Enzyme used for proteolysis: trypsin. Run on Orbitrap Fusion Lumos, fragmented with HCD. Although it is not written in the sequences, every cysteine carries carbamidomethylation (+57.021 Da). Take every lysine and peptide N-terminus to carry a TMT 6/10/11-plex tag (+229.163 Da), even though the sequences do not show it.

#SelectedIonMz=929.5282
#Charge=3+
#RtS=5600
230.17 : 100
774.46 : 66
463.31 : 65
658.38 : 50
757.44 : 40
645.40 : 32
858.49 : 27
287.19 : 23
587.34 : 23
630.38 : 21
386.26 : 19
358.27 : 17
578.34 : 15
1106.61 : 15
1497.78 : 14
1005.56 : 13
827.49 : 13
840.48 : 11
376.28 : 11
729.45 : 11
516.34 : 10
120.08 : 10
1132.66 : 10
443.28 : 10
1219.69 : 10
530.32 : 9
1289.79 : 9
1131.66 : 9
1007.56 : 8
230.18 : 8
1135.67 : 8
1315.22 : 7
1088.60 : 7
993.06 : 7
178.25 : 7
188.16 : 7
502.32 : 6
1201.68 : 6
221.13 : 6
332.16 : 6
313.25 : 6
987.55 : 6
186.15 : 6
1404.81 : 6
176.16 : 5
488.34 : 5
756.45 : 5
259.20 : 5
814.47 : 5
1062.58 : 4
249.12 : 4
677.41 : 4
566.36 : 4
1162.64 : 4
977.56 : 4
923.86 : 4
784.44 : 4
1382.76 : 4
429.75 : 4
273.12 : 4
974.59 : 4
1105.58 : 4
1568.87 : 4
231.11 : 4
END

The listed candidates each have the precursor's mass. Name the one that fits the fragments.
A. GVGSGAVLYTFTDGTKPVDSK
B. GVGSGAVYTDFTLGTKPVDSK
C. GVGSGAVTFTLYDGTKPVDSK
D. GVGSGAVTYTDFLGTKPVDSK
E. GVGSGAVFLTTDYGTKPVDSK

GVGSGAVTFTLYDGTKPVDSK (C). Matched b and y ions stand at 19 for A, 17 for B, 24 for C, 18 for D and 19 for E.

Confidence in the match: 99%
Matched peaks: 230.17 whole tag | 774.46 y5 | 463.31 y2 | 658.38 b6 | 757.44 b7 | 645.40 y8++ | 858.49 b8 | 287.19 b1 | 587.34 b5 | 630.38 a6 | 386.26 b2 | 358.27 a2 | 578.34 y3 | 1106.61 b10 | 1497.78 b13 | 1005.56 b9 | 840.48 b8-H2O | 376.28 y1 | 729.45 a7 | 516.34 internal-GTK | 120.08 immonium F | 443.28 b3 | 1219.69 b11 | 530.32 b4 | 1289.79 y8 | 1088.60 b10-H2O | 502.32 a4 | 1201.68 b11-H2O | 221.13 internal-TF-CO | 987.55 b9-H2O | 1404.81 y9 | 756.45 y5-H2O | 259.20 a1 | 249.12 internal-TF | 677.41 y4 | 566.36 y6++ | 1162.64 b19++ | 977.56 a9 | 923.86 prec-NH3+++ | 784.44 y10++ | 1382.76 b12 | 273.12 internal-GSGA | 231.11 internal-TF-H2O